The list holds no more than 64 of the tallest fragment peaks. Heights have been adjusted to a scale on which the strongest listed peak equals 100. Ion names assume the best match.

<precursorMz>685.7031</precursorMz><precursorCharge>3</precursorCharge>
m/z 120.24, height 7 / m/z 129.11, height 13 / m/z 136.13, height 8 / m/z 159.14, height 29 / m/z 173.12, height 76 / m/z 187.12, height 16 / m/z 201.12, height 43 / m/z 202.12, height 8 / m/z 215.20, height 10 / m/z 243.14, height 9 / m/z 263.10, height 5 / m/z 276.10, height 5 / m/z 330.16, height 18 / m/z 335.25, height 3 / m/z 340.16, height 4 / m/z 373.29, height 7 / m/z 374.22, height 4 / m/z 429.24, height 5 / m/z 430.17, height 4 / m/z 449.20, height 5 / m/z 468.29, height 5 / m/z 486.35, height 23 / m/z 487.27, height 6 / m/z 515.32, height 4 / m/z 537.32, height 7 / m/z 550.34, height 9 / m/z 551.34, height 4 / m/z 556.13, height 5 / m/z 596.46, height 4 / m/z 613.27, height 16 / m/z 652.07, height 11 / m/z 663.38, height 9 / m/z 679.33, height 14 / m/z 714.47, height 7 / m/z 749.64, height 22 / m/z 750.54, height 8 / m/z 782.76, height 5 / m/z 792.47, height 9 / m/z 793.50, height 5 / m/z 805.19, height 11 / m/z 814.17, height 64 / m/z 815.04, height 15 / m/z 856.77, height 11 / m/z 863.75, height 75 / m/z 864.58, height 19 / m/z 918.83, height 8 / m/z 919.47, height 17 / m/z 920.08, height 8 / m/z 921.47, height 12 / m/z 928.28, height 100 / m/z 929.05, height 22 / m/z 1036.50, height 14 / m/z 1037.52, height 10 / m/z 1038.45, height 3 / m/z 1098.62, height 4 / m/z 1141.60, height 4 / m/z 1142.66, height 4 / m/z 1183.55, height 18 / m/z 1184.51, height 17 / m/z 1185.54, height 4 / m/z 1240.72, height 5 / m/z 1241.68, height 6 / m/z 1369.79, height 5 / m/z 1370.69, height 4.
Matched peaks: 276.10 y2+, 486.35 y4+, 556.13 y9++, 749.64 y12++, 814.17 y13++, 863.75 y14++, 928.28 y15++, 201.12 b2+, 330.16 b3+, 429.24 b4+, 215.20 b4++, 129.11 y1-H2O+, 468.29 y4-H2O+, 596.46 y5-H2O+, 805.19 y13-H2O++, 173.12 a2+, 919.47 y15-NH3++ or y15-H2O++, 487.27 y4+ isotope
Best match: SLEVEEEEQRIVKPLEK
Match probability: 0.90
PTMs: none | Chemical formula: C89H151N23O32 | Precursor error: -1.0 ppm | Bonds covered: 7 of 16 | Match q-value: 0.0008 | From protein: Nestin (Nes, Q6P5H2) | Location: 862-878 | Taxon: Mus musculus | Residues whose order the peaks leave open: S1-L2, Q9-K13, P14-L15, E16-K17

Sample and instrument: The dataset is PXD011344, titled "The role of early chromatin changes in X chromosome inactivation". Taxonomy: Mus musculus. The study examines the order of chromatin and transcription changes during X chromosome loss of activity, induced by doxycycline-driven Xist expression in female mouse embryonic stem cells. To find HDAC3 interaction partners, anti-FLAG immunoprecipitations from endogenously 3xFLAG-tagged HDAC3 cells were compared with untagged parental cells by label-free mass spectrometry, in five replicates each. Recorded for this sample: strain: TX1072 female embryonic stem cell line or derived clone; material: embryonic stem cell nuclear extract; extract: anti-FLAG immunoprecipitation, on-bead digest. Cleavage enzyme: trypsin. Mass spectrometer: Orbitrap Fusion. Fragmentation method: HCD. Fragment m/z values are accurate only to about 0.5.